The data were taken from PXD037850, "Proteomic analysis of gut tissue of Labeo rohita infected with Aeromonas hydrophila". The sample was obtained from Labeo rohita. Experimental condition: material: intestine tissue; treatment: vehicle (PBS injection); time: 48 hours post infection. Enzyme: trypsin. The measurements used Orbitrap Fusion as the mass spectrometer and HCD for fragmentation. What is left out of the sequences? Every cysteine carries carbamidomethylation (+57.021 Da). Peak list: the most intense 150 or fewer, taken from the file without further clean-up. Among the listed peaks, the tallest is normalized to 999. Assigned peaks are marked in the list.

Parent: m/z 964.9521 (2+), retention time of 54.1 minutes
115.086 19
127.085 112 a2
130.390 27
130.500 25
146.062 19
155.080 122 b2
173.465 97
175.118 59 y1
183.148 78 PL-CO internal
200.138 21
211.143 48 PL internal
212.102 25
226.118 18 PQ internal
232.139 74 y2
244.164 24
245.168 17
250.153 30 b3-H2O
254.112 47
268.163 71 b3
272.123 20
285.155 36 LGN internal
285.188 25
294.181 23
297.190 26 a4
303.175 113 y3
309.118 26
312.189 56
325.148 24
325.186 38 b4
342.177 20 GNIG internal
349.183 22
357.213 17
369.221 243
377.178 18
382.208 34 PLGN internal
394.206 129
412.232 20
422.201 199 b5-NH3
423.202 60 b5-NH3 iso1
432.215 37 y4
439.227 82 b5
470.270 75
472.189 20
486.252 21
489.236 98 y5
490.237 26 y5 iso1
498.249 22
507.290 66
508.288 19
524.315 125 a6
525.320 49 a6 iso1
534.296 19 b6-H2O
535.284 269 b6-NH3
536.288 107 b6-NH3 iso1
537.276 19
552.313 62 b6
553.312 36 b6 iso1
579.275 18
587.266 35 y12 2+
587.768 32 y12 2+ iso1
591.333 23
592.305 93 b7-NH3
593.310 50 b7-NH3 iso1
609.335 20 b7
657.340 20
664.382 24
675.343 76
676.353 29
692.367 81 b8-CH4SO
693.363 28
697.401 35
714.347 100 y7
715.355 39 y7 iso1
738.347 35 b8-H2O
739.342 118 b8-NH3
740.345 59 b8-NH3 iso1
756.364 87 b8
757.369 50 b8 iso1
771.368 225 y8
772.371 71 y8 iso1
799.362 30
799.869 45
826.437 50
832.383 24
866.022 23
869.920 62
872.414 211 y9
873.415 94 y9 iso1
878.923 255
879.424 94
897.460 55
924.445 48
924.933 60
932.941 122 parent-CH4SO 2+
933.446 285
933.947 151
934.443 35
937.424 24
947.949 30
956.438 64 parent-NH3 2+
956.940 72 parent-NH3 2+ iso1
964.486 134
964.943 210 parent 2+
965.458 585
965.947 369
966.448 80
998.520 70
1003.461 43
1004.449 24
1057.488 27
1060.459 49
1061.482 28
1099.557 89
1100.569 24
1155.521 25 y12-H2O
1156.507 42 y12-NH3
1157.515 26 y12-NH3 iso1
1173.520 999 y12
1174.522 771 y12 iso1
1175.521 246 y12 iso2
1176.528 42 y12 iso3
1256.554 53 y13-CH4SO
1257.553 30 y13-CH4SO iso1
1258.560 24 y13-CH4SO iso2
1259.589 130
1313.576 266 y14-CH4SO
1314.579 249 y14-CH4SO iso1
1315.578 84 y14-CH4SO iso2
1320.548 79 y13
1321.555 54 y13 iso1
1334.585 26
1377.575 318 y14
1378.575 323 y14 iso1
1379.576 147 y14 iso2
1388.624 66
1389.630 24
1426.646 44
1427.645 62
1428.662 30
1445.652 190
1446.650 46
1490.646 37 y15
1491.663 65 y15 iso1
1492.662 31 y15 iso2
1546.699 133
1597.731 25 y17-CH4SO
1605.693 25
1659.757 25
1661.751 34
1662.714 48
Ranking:
1. GPLGNIGM(ox)PGM(ox)TGPQGEAGR | leaning, 65%
2. GPLGNIGM(ox)P(ox)GMTGPQGEAGR | doubtful, 35%
Same sequence; the site is what is uncertain.
Precursor neutral mass: 1927.890 Da